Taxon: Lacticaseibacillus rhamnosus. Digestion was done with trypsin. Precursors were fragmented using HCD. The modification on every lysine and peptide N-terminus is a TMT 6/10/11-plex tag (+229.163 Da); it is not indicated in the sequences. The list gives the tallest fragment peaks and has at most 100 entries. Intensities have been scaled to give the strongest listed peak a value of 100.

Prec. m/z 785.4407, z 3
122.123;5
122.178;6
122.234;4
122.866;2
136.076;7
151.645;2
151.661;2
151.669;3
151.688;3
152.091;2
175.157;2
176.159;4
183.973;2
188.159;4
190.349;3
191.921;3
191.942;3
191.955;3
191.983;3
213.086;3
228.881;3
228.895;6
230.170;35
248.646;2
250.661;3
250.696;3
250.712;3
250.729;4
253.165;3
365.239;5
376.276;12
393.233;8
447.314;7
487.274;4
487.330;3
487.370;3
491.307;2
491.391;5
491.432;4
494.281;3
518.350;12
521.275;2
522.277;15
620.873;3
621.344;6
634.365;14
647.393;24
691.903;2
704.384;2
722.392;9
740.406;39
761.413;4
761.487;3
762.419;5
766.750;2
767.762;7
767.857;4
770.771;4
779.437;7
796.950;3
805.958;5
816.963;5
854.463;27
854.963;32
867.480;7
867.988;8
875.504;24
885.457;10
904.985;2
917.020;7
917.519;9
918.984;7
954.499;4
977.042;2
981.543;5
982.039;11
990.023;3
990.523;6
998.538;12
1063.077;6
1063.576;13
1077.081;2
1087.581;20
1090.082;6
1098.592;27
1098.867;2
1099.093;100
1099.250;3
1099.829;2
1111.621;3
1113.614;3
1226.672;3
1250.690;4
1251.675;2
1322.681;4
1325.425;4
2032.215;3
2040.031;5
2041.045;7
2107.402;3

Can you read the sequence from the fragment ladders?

The uncharged mass of the precursor at m/z 785.4407 (3+) is 2353.300 Da.

Reading from the C-terminal end, the y series starts at water plus a proton (19.018):
y1 376.276: +357.258 = K(+229.16)
y2 447.314: +71.038 = A
y3 518.350: +71.036 = A
y4 647.393: +129.043 = E
y5 762.419: +115.026 = D
y6 875.504: +113.085 = L/I
y7 990.523: +115.019 = D
y8 1087.581: +97.058 = P
From the last y ion to the intact peptide (MH+): 1266.73 = an unread stretch

b series, read from the N-terminus, starting from a proton (1.007):
b1 393.233: +392.226 = Y with the terminal +229.16
b2 522.277: +129.044 = E
b3 621.344: +99.067 = V
b4 722.392: +101.048 = T
b5 885.457: +163.065 = Y
b6 998.538: +113.081 = L/I
b7 1111.621: +113.083 = L/I

Joining the ladders at b 1111.621 and y 1087.581: 156.11 = R

Record: peptide YEVTYIIRPDLDEAAK, matched; mass 2353.294 Da, calculated. The masses do not tell L from I, so that choice is not read from the ladders.

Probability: 99%
Fragment annotation: y1 = 376.276; y2 = 447.314; y3 = 518.350; y4 = 647.393; y5 = 762.419; y6 = 875.504; y7 = 990.523; y8 = 1087.581; y12(2+) = 816.963; y13(2+) = 867.480; y14(2+) = 917.020; y15(2+) = 981.543; b1 = 393.233; b2 = 522.277; b3 = 621.344; b4 = 722.392; b5 = 885.457; b6 = 998.538; b7 = 1111.621; b8(2+) = 634.365; b10(2+) = 740.406; b11(2+) = 796.950; b12(2+) = 854.463; b13(2+) = 918.984; b14(2+) = 954.499; b15(2+) = 990.023; b4-H2O = 704.384; b8-NH3 = 1250.690; a1 = 365.239; a2 = 494.281; precursor-H2O(3+) = 779.437; PD internal = 213.086; imm. Y = 136.076; whole tag = 230.170; b12(2+) M+1 = 854.963; y13(2+) M+1 = 867.988; y14(2+) M+1 = 917.519; y15(2+) M+1 = 982.039